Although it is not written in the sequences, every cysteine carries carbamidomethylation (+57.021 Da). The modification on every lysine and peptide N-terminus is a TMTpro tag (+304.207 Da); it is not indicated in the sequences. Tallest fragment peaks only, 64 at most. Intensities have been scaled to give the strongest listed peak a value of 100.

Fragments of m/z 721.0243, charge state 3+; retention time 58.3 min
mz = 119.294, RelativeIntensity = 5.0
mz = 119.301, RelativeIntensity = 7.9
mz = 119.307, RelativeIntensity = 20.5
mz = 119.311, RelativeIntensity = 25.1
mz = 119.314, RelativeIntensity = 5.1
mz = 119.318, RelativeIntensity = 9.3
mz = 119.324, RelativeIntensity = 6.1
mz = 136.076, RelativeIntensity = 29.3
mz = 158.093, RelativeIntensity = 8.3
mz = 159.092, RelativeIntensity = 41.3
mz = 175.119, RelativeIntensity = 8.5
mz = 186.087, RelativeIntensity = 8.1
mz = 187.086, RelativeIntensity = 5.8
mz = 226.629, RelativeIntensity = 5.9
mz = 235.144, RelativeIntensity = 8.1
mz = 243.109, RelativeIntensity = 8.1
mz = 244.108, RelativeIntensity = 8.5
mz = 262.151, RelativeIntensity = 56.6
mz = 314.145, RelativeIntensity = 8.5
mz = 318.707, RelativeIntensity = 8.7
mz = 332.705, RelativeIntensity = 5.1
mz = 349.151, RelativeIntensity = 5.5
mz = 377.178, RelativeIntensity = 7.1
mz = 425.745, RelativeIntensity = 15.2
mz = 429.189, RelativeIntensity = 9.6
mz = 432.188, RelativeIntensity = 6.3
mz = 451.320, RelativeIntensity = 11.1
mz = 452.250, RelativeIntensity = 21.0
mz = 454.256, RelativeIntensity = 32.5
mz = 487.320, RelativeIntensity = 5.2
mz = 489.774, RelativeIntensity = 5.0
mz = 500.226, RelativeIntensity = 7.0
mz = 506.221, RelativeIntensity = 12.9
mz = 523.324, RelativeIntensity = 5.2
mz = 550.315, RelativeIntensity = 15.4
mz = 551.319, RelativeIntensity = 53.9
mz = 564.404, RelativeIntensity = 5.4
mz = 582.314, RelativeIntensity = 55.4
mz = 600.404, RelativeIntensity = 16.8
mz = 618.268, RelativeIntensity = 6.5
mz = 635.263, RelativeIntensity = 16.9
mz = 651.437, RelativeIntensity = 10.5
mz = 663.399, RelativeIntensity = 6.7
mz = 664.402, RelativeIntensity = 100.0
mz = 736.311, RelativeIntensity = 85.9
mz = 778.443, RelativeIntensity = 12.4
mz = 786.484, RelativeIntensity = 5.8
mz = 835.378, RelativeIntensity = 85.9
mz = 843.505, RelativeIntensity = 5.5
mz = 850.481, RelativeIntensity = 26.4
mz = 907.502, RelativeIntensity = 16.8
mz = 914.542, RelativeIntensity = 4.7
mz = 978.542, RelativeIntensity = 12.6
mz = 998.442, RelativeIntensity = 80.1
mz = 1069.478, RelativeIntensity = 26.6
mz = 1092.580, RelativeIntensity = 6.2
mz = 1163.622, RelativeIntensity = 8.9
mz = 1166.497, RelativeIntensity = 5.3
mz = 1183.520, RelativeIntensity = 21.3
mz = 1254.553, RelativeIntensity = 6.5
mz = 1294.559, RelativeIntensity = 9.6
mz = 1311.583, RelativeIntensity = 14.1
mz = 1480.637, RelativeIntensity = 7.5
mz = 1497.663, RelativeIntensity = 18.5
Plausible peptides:
1. M[+15.9949]VIWGANAYVTEEDSR (confidence 99%)
Modified residues: oxidation on M1 | Molecular formula: C88[13C]7H146N22[15N]2O31S | Precursor error: +1.3 ppm | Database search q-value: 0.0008 | Protein: Serine hydrolase BPHL (Bphl, Q8R164) | Organism: Mus musculus | Neutral mass: 2160.051 Da
Fragment annotation: {"imm. Y": 136.076, "y1-NH3": 158.093, "imm. W": 159.092, "y1": 175.119, "internal AN": 186.087, "internal GAN": 243.109, "internal WG": 244.108, "y2": 262.151, "internal GANA": 314.145, "internal NAY": 349.151, "y3": 377.178, "internal WGAN": 429.189, "b1": 452.250, "b2-CH4SO": 487.320, "y4": 506.221, "a2": 523.324, "b2": 551.319, "b3-CH4SO": 600.404, "y5": 635.263, "b3": 664.402, "y6": 736.311, "b4-CH4SO": 786.484, "y7": 835.378, "b5-CH4SO": 843.505, "b4": 850.481, "b5": 907.502, "b6-CH4SO": 914.542, "b6": 978.542, "y8": 998.442, "y9": 1069.478, "b7": 1092.580, "b8": 1163.622, "y10-NH3": 1166.497, "y10": 1183.520, "y11": 1254.553, "y12-NH3": 1294.559, "y12": 1311.583, "y13-NH3": 1480.637, "y13": 1497.663}

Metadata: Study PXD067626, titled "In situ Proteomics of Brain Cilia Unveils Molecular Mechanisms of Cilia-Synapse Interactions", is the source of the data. Derived from Mus musculus. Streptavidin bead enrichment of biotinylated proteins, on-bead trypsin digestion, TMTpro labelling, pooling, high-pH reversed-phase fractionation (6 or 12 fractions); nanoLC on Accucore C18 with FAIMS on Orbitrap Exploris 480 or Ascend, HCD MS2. Experimental condition: extract: streptavidin-enriched biotinylated proteins. Enzyme: trypsin. Fragmented using HCD.